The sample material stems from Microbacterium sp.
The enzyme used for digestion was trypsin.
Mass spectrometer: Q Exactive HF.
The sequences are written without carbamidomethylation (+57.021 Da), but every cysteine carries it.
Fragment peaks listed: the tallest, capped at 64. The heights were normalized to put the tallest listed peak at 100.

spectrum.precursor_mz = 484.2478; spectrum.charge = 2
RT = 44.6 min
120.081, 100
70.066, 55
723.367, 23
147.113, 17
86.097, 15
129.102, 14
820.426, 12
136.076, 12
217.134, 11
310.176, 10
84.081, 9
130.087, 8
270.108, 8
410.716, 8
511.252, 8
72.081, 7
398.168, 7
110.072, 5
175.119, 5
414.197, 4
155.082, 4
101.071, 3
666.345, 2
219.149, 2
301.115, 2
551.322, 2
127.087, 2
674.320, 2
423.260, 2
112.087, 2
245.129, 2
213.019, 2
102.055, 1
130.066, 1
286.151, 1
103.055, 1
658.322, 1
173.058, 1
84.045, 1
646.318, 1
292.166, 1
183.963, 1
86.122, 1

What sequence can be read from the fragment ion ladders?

Neutral precursor mass: 966.481 Da, from m/z 484.2478 at charge 2+.

Here is the y series, read from the C-terminus and starting from water plus a proton (19.018):
y1 147.113: +128.095 = K
y2 310.176: +163.063 = Y
y3 423.260: +113.084 = L/I
y4 551.322: +128.062 = Q
y5 666.345: +115.023 = D
y6 723.367: +57.022 = G
y7 820.426: +97.059 = P
MH+ - last y ion: 147.06 = F

b series | from N-terminus | start H+ (1.007):
b2 245.129: +244.122 = a gap that could be F + P, or L/I + M
b(n) 658.322: +413.193 = an unassigned stretch
Remaining mass between the last b ion and MH+ - H2O: 291.16 = a gap that could be K + Y

The peptide that matches is FPGDQLYK, with a calculated mass of 966.481 Da. The steps do not tell L from I, so the letters chosen there are not shown by the ladders.

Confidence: 0.99
Annotated peaks: 147.113 [y1], 310.176 [y2], 423.260 [y3], 551.322 [y4], 666.345 [y5], 723.367 [y6], 820.426 [y7], 410.716 [y7++], 245.129 [b2], 658.322 [b6], 129.102 [y1-H2O], 130.087 [y1-NH3], 292.166 [y2-H2O], 217.134 [a2], 127.087 [internal PG-CO], 155.082 [internal PG], 173.058 [internal GD], 270.108 [internal PGD], 301.115 [internal GDQ], 398.168 [internal PGDQ], 414.197 [internal GDQL], 511.252 [internal PGDQL], 674.320 [internal PGDQLY], 70.066 [imm. P], 84.045 [imm. Q-NH3], 84.081 [imm. K-NH3], 86.097 [imm. L/I], 101.071 [imm. Q], 120.081 [imm. F], 136.076 [imm. Y]